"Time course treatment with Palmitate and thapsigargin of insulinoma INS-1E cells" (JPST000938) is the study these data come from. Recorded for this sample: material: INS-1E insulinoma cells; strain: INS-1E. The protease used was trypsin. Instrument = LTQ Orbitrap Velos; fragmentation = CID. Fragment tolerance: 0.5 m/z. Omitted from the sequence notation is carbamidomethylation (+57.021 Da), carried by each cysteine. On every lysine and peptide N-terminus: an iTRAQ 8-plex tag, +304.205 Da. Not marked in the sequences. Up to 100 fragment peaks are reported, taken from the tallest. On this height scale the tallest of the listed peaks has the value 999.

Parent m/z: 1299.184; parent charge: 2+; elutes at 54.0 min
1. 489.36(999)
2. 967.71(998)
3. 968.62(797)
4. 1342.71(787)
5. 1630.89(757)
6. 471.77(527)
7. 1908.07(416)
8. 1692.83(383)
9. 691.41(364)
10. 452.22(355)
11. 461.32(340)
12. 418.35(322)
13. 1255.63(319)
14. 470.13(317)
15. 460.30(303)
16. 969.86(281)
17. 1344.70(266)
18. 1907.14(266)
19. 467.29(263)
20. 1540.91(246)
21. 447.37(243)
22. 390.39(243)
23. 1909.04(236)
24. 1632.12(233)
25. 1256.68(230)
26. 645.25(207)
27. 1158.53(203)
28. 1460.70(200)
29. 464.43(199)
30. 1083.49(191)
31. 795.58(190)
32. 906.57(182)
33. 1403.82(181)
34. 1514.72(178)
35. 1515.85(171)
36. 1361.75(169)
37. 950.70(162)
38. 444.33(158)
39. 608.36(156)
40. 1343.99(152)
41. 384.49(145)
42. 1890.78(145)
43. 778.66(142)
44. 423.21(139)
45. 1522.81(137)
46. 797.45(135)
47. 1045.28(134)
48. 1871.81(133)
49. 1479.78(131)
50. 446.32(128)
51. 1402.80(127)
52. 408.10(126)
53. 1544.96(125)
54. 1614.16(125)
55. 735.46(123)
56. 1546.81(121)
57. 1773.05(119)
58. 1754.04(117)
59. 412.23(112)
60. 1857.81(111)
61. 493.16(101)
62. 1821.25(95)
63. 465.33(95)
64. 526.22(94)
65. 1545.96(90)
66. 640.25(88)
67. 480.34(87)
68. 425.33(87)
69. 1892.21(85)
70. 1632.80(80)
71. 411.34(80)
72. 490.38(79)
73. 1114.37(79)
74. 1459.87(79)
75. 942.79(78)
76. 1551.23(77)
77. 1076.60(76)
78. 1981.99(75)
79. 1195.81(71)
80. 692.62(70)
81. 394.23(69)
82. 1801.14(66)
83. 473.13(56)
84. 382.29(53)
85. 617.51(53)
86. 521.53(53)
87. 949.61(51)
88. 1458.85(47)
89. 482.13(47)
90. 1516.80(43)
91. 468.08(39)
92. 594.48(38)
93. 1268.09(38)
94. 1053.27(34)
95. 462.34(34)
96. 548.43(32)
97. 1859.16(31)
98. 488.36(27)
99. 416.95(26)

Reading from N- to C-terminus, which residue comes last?
That is arginine (R).

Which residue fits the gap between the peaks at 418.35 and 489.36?
The gap is 71.01, which matches alanine (A), residue mass 71.04.

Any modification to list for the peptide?
Nope.

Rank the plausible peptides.
LASDSQFSDFLDGLGPAQLVGR 0.99

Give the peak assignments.
b(2) at 489.36 | y(10) at 967.71 | y(13) at 1342.71 | b(12) at 1630.89 | b(4) at 691.41 | a(2) at 461.32 | b(1) at 418.35 | b(9) at 1255.63 | y(18) at 1907.14 | a(1) at 390.39 | b(9) isotope at 1256.68 | b(6) at 906.57 | y(4) at 444.33 | y(8) at 797.45 | b(10) at 1402.80 | y(15) at 1544.96 | b(15) at 1857.81 | y(15) isotope at 1545.96 | b(2) isotope at 490.38 | y(12) at 1195.81 | y(10)-H2O at 949.61 | a(3) at 548.43

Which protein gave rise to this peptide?
Regulating synaptic membrane exocytosis protein 2 (Rims2, Q9JIS1, Rattus norvegicus), residues 1373 to 1394.

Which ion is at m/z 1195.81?
The ion y(12) accounts for m/z 1195.81: the last 12 residues (LDGLGPAQLVGR), charge 1+.

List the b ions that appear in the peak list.
b1, b2, b4, b6, b9, b10, b12 and b15.

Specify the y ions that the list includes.
y4, y8, y10, y12, y13, y15 and y18.